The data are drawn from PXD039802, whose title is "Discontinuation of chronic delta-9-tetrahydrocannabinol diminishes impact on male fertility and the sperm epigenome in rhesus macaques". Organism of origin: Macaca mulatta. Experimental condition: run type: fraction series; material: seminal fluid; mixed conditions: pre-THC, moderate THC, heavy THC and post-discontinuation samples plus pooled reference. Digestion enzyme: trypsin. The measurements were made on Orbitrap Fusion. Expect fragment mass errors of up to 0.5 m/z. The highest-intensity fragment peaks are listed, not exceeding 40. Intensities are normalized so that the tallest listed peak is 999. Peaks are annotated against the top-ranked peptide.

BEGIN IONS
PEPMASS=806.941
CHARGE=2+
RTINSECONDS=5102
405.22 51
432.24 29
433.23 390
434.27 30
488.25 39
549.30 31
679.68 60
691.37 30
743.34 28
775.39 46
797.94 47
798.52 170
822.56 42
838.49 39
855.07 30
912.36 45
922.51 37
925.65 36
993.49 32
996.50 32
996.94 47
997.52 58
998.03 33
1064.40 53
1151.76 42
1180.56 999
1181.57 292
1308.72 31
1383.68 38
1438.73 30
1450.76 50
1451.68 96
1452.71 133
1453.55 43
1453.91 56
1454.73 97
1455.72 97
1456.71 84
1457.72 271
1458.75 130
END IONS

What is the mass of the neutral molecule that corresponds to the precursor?
Take the m/z, subtract 1.00728, multiply what remains by 2, and you get 1611.867 Da.

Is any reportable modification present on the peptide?
Yes; a TMTpro tag on the N-terminus.

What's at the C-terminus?
It is arginine (R).

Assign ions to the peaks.
y4 549.30; y6 691.37; y7 838.49; y9 996.50; y11 1180.56; b1 433.23; b5 775.39; b6 922.51; b7 993.49; b8 1064.40; b11 1438.73; a1 405.22; parent-H2O^2+ 797.94; b1 isotope 434.27; y11 isotope 1181.57

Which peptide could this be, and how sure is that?
  [+304.2071]-QPSSAFAAFLNR: 99%

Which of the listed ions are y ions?
y4, y6, y7, y9 and y11.